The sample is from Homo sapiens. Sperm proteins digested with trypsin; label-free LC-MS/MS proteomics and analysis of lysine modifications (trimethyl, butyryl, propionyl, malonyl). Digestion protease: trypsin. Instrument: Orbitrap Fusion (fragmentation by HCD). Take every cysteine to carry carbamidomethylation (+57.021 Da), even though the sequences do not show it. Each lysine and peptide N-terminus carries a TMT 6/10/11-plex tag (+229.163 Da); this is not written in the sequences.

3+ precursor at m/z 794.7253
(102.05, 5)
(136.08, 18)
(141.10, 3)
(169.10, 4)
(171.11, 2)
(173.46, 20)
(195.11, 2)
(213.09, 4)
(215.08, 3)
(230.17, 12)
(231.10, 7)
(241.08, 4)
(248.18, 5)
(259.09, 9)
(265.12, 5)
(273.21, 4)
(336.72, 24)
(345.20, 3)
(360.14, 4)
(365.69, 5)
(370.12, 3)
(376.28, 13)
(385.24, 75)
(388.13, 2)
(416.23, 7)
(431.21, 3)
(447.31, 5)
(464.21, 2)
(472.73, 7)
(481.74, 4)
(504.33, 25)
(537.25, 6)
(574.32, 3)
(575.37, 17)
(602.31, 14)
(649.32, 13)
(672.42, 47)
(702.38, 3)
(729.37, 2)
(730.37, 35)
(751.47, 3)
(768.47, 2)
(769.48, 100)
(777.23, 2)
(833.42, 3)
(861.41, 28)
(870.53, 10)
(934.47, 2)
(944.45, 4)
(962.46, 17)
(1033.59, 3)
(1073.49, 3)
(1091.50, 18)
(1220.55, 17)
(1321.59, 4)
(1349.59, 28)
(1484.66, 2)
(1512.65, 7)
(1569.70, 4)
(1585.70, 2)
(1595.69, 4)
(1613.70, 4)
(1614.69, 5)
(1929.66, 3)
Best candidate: DAWQMTEEEYTPPAGAK
ID confidence: 0.99
Elemental formula: C100[13C]8H162N22[15N]2O34S
Theoretical neutral mass: 2381.1615 Da
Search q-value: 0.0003
Protein: Proteasome adapter and scaffold protein ECM29 (ECPAS, Q5VYK3)
Organism: Homo sapiens
Order not shown by the fragments: none
Assignments:
- y1+, 376.28
- y2+, 447.31
- y3+, 504.33
- y4+, 575.37
- y5+, 672.42
- y5++, 336.72
- y6+, 769.48
- y6++, 385.24
- y7+, 870.53
- y8+, 1033.59
- b1+, 345.20
- b2+, 416.23
- b3+, 602.31
- b4+, 730.37
- b5+, 861.41
- b6+, 962.46
- b7+, 1091.50
- b8+, 1220.55
- b9+, 1349.59
- b10+, 1512.65
- b11+, 1613.70
- b6-H2O+, 944.45
- b7-H2O+, 1073.49
- b11-H2O+, 1595.69
- a3+, 574.32
- a4+, 702.38
- a5+, 833.42
- a6+, 934.47
- a9+, 1321.59
- a10+, 1484.66
- a11+, 1585.70
- PA-CO internal, 141.10
- PA internal, 169.10
- PP internal, 195.11
- TE-H2O internal, 213.09
- TE internal, 231.10
- EE-H2O internal, 241.08
- EE internal, 259.09
- YT internal, 265.12
- TEE internal, 360.14
- EEE-H2O internal, 370.12
- EEE internal, 388.13
- imm E, 102.05
- imm Y, 136.08
- whole tag, 230.17
- b11+ isotope, 1614.69